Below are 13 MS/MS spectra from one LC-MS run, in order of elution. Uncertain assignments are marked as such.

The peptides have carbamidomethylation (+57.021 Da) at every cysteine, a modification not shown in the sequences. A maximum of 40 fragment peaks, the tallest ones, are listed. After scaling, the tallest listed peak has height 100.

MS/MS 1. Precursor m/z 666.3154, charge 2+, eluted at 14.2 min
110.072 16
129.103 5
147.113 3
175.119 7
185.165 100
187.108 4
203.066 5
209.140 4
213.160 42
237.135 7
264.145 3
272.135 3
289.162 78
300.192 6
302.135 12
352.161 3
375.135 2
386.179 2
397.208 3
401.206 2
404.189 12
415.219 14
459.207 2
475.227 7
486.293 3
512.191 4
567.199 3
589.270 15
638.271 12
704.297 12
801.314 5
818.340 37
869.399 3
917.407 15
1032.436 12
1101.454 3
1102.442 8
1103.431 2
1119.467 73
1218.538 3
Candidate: unidentified

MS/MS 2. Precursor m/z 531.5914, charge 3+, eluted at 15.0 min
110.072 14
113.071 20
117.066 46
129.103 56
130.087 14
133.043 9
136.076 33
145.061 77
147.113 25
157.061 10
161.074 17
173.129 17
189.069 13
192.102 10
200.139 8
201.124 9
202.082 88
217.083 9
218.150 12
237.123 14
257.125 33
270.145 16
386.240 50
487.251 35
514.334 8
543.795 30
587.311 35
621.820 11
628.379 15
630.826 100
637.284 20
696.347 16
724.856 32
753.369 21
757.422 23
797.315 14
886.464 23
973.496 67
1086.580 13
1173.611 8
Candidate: no reliable match

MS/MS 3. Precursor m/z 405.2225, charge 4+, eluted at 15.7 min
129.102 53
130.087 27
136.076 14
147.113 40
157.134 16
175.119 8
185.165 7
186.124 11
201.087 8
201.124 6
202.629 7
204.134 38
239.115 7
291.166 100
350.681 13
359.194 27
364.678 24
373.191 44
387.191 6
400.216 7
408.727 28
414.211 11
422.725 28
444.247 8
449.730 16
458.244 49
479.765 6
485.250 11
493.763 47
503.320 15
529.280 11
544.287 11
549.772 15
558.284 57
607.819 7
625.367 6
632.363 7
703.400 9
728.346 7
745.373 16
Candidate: GWYQPIVTENLGLK
Confidence in the match: 60%
Peak identities: 147.11 = y_1, 745.37 = b_6, 129.10 = y_1-18, 130.09 = y_1-17, 728.35 = b_6-17, 136.08 = Imm-Y

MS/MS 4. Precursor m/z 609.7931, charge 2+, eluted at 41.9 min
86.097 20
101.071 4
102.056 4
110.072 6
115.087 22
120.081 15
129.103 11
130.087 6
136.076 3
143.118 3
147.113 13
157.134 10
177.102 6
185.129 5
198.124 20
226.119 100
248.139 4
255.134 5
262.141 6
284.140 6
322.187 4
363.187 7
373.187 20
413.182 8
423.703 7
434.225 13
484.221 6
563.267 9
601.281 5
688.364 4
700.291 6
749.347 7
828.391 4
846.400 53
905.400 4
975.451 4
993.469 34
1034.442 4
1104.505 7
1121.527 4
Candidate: PQFPWEATDK
Confidence in the match: 90%
Theoretical neutral mass: 1217.5717 Da | Error: -0.0 ppm | Stretches of unproven order: none
Peak identities: 147.11 = y_1, 262.14 = y_2, 363.19 = y_3, 434.23 = y_4, 563.27 = y_5, 749.35 = y_6, 846.40 = y_7, 423.70 = y_7^2, 993.47 = y_8, 1121.53 = y_9, 226.12 = b_2, 373.19 = b_3, 129.10 = y_1-18, 130.09 = y_1-17, 828.39 = y_7-18, 975.45 = y_8-18, 1104.51 = y_9-17, 198.12 = a_2, 601.28 = precursor-17^2, 284.14 = internal PW, 413.18 = internal PWE, 484.22 = internal PWEA, 700.29 = internal PWEATD, 101.07 = Imm-Q, 102.06 = Imm-E, 120.08 = Imm-F

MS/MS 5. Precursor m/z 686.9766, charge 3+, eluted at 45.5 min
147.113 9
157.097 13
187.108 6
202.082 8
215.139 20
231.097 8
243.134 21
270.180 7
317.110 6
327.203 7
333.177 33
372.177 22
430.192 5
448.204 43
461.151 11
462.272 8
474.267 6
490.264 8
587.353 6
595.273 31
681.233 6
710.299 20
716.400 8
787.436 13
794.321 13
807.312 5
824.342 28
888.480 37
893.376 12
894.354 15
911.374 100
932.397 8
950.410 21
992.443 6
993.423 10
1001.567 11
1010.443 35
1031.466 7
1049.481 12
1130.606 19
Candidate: no peptide assigned
Seems to contain ions of: IEEITAEIEVAR (2+, m/z 686.87): 243.13 = b_2, 372.18 = b_3, 474.27 = y_4, 587.35 = y_5, 716.40 = y_6, 787.44 = y_7, 888.48 = y_8, 1001.57 = y_9, 1130.61 = y_10

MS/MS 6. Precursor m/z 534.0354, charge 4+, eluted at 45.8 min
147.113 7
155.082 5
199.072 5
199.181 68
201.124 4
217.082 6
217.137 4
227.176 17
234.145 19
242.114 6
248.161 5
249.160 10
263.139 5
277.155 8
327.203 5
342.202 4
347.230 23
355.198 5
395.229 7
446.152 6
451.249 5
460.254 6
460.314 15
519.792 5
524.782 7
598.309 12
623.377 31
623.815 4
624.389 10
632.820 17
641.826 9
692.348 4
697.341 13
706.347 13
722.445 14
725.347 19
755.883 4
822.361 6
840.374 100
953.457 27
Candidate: unknown

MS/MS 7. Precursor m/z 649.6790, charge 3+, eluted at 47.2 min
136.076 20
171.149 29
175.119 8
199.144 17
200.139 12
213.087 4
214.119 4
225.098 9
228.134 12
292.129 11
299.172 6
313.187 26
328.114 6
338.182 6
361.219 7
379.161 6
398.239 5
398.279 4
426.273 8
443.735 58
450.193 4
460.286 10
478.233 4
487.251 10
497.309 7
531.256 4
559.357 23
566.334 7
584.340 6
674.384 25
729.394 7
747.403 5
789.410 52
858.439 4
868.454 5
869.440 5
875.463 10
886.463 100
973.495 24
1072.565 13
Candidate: none found

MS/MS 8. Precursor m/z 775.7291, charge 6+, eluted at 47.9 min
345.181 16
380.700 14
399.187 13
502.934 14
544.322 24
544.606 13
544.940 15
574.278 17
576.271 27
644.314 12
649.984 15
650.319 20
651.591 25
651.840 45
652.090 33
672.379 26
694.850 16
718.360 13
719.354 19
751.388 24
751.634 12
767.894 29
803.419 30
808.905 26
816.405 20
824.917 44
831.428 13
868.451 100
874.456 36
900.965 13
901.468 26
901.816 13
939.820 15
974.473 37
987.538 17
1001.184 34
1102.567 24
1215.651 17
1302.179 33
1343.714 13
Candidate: HVAMHIAASKPEYVNPSDVPADVVDREHQIQLDIAMQSGKPR
Confidence in the match: 90%
Theoretical neutral mass: 4648.3279 Da | Error: +0.7 ppm | Stretches of unproven order: H1-H5, S9-Y13, P16-S17, P20-I30, S38-R42
Peak identities: 544.32 = y_5, 672.38 = y_6, 803.42 = y_7, 874.46 = y_8, 987.54 = y_9, 1102.57 = y_10, 1215.65 = y_11, 1343.71 = y_12, 1302.18 = y_23^2, 868.45 = y_23^3, 901.47 = y_24^3, 939.82 = y_25^3, 1001.18 = y_27^3, 576.27 = b_5, 345.18 = b_6^2, 380.70 = b_7^2, 831.43 = b_8, 718.36 = b_13^2, 767.89 = b_14^2, 824.92 = b_15^2, 974.47 = b_18^2, 649.98 = b_18^3, 816.41 = b_15-17^2, 399.19 = internal PSDV, 650.32 = b_18^3 13C, 901.82 = y_24^3 13C

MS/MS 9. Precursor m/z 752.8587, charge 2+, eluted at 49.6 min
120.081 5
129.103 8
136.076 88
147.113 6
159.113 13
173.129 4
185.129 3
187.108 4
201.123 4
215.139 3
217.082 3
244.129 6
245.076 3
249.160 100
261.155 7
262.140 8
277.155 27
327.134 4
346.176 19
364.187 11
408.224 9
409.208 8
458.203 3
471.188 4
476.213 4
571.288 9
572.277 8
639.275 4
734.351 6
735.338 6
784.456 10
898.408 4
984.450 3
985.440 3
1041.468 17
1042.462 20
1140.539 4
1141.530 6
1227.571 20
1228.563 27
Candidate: unidentified
Seems to contain ions of: YISVGSYYYFNK (2+, m/z 752.36): 147.11 = y_1, 261.16 = y_2, 277.16 = b_2, 364.19 = b_3, 408.22 = y_3, 571.29 = y_4, 734.35 = y_5, 984.45 = y_7, 1041.47 = y_8, 1140.54 = y_9, 1227.57 = y_10

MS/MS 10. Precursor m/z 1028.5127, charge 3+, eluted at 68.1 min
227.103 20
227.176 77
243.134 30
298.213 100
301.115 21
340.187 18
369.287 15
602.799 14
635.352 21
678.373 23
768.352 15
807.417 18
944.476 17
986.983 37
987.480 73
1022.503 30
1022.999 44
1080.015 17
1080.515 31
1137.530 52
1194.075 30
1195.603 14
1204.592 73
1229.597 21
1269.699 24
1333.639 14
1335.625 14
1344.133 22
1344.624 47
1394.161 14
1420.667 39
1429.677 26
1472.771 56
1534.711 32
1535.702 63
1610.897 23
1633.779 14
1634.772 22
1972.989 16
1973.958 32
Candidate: unknown

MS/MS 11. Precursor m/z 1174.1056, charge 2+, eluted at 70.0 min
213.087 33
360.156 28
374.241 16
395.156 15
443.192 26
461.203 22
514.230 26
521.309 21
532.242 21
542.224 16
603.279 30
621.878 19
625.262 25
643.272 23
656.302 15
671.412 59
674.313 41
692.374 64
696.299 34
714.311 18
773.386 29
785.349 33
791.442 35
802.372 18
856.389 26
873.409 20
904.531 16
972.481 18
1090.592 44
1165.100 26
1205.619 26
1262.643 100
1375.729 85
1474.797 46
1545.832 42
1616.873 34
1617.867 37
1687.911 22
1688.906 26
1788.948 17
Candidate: unassigned

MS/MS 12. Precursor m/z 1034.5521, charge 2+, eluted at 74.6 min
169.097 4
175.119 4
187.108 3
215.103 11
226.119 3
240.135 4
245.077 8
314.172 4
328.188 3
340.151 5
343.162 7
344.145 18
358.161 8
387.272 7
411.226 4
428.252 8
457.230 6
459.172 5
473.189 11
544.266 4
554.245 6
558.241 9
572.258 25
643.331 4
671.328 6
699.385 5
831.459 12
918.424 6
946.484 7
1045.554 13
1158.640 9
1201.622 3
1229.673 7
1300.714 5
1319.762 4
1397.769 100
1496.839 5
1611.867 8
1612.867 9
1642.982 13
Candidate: no reliable match

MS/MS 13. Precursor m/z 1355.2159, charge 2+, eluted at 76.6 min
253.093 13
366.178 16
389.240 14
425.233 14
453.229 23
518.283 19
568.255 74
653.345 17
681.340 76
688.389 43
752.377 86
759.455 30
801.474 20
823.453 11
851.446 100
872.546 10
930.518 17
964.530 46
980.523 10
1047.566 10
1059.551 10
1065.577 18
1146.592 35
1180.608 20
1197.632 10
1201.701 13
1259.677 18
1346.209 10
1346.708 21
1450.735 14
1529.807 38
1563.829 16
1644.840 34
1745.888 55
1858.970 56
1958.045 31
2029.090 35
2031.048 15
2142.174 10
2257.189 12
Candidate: unassigned

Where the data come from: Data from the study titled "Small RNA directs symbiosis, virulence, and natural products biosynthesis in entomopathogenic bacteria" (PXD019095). Organism of origin: Photorhabdus laumondii. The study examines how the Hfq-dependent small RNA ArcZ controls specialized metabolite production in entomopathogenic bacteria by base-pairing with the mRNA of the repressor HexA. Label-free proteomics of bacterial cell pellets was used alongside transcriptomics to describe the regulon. Enzymatic digestion was performed using trypsin. Mass spectrometer used: Q Exactive.